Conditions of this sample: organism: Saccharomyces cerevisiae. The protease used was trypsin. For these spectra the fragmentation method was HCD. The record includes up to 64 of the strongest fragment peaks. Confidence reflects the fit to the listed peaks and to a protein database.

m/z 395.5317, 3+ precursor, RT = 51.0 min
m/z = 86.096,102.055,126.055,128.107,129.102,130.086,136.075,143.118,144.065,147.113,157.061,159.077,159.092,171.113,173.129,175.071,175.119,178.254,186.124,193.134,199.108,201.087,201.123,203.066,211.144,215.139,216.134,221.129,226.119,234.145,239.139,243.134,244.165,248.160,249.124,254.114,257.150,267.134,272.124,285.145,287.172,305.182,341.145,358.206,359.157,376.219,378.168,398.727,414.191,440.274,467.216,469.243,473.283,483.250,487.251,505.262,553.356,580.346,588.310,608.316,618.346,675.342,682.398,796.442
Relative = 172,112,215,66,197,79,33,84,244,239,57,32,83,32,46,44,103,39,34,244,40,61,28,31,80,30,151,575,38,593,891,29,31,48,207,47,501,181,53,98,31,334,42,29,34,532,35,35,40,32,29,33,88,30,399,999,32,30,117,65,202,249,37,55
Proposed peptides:
#1 SDWNELHKR 0.90
Molecular formula: C51H77N17O16
Calculated mass: 1183.5734 Da
Mass error: -0.1 ppm
Share of listed intensity explained: 8%
Backbone bonds with an ion: 6 of 8
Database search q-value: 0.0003
Order taken from the database: S1-D2, H7-K8
Fragment ions:
86.096  immonium L/I
102.055  immonium E
159.092  immonium W
175.071  a2
175.119  y1
203.066  b2
398.727  y6²⁺
440.274  y3
483.250  y7-NH3²⁺
553.356  y4
682.398  y5
796.442  y6